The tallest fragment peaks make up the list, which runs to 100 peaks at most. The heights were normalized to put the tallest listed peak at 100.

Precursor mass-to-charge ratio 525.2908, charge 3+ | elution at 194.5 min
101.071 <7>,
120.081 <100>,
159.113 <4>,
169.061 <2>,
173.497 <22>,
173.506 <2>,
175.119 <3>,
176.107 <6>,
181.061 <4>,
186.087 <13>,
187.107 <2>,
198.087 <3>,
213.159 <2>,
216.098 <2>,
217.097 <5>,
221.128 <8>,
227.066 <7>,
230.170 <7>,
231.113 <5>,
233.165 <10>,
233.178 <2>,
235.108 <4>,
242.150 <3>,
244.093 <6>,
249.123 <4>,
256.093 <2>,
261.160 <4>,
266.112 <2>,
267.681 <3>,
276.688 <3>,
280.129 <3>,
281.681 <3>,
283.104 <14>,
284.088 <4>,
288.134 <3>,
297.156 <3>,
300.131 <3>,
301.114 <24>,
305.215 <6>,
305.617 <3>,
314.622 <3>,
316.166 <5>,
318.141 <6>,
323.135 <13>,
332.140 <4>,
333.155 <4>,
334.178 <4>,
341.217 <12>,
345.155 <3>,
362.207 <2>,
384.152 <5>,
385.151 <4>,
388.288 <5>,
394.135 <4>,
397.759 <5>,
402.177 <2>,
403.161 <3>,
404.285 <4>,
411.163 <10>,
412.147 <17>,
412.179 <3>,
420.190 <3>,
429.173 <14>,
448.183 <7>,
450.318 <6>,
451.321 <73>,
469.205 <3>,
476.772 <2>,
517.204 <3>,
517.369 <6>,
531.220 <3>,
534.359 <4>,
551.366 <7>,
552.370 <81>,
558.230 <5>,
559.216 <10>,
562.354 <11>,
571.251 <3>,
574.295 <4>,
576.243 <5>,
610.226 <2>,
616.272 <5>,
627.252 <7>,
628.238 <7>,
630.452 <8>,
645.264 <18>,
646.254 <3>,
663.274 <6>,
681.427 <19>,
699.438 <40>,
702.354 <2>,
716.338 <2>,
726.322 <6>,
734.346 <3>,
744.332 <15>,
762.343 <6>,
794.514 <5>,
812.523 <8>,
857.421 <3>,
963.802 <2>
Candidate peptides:
1. QDGQFSVLFTK(+304.21) (99%)
Elemental formula: C66[13C]7H113N15[15N]2O21 | Calculated mass: 1572.8472 Da | Precursor error: +2.1 ppm | Bonds covered: 9 of 10 | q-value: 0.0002 | Protein: Alpha-2-HS-glycoprotein (AHSG, P12763) | Residues the ladder does not order: Q1-D2
Explained peaks: a1 at 101.071 | immonium F at 120.081 | internal SV-CO at 159.113 | internal GQ at 186.087 | internal SV at 187.107 | internal VL at 213.159 | a2 at 216.098 | internal FS-H2O at 217.097 | internal FT-CO at 221.128 | b2-NH3 at 227.066 | internal FT-H2O at 231.113 | internal LF-CO at 233.165 | internal FS at 235.108 | b2 at 244.093 | internal FT at 249.123 | internal LF at 261.160 | y2-H2O(2+) at 267.681 | y2(2+) at 276.688 | b3-H2O at 283.104 | b3-NH3 at 284.088 | b3 at 301.114 | whole tag at 305.215 | internal FSV-H2O at 316.166 | internal GQF at 333.155 | internal FSV at 334.178 | y3-H2O(2+) at 341.217 | internal LFT at 362.207 | y4-H2O(2+) at 397.759 | b4-H2O at 411.163 | b4-NH3 at 412.147 | internal GQFS at 420.190 | b4 at 429.173 | internal DGQF at 448.183 | y1 at 451.321 | y2-H2O at 534.359 | y2 at 552.370 | b5-H2O at 558.230 | b5-NH3 at 559.216 | b5 at 576.243 | b6-H2O at 645.264 | b6-NH3 at 646.254 | b6 at 663.274 | y3-H2O at 681.427 | y3 at 699.438 | a7 at 734.346 | b7-H2O at 744.332 | b7 at 762.343 | y4-H2O at 794.514 | y4 at 812.523 | b8-H2O at 857.421

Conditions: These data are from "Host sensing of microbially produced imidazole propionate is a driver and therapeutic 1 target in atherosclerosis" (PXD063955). The sample material stems from Mus musculus. The peptides come from proteins digested with trypsin. Run on Orbitrap Fusion, fragmented with HCD.